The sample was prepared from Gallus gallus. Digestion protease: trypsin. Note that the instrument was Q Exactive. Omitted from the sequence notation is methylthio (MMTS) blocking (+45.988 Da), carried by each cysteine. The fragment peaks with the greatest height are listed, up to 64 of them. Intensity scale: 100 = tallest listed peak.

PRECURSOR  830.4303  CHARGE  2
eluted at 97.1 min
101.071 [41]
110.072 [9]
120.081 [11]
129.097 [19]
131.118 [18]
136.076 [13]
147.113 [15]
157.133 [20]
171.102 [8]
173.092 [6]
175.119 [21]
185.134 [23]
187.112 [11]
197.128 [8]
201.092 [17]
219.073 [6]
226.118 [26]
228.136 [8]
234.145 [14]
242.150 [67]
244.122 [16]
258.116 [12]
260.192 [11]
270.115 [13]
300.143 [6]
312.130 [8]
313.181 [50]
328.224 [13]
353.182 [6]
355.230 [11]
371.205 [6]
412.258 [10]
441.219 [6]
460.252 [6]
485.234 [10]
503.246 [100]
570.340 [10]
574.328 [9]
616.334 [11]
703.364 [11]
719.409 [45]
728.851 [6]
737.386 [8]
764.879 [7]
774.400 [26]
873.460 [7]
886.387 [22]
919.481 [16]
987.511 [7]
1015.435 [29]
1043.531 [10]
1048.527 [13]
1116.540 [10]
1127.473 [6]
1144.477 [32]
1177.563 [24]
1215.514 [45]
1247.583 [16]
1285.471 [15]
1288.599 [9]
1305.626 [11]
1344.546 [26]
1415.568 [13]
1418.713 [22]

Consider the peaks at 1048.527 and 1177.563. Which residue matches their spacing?
The observed gap, 129.036, agrees with the residue mass of glutamate (E), 129.043.

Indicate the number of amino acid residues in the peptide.
A total of 14 residues.

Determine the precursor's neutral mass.
With 1.00728 as the proton mass, (m/z − 1.00728) × 2 = 1658.846 Da.

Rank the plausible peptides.
IQLQEEAEPSQFLK, 0.99

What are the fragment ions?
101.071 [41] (imm Q)
110.072 [9] (none)
120.081 [11] (imm F)
129.097 [19] (none)
131.118 [18] (none)
136.076 [13] (none)
147.113 [15] (y1)
157.133 [20] (none)
171.102 [8] (none)
173.092 [6] (none)
175.119 [21] (none)
185.134 [23] (none)
187.112 [11] (none)
197.128 [8] (none)
201.092 [17] (none)
219.073 [6] (none)
226.118 [26] (none)
228.136 [8] (none)
234.145 [14] (none)
242.150 [67] (b2)
244.122 [16] (none)
258.116 [12] (none)
260.192 [11] (y2)
270.115 [13] (none)
300.143 [6] (none)
312.130 [8] (none)
313.181 [50] (none)
328.224 [13] (none)
353.182 [6] (none)
355.230 [11] (b3)
371.205 [6] (none)
412.258 [10] (none)
441.219 [6] (none)
460.252 [6] (y8 2+)
485.234 [10] (none)
503.246 [100] (none)
570.340 [10] (none)
574.328 [9] (none)
616.334 [11] (none)
703.364 [11] (none)
719.409 [45] (y6)
728.851 [6] (none)
737.386 [8] (none)
764.879 [7] (y13-H2O 2+)
774.400 [26] (none)
873.460 [7] (none)
886.387 [22] (none)
919.481 [16] (y8)
987.511 [7] (none)
1015.435 [29] (none)
1043.531 [10] (none)
1048.527 [13] (y9)
1116.540 [10] (none)
1127.473 [6] (none)
1144.477 [32] (none)
1177.563 [24] (y10)
1215.514 [45] (none)
1247.583 [16] (none)
1285.471 [15] (none)
1288.599 [9] (y11-NH3)
1305.626 [11] (y11)
1344.546 [26] (none)
1415.568 [13] (none)
1418.713 [22] (y12)
Apparently also in the isolation window: ALQVMENVASLPGDSK (2+, m/z 829.92): y2 234.145, y5 503.246, y7 703.364, y8 774.400, y9 873.460, y10 987.511, y12 1247.583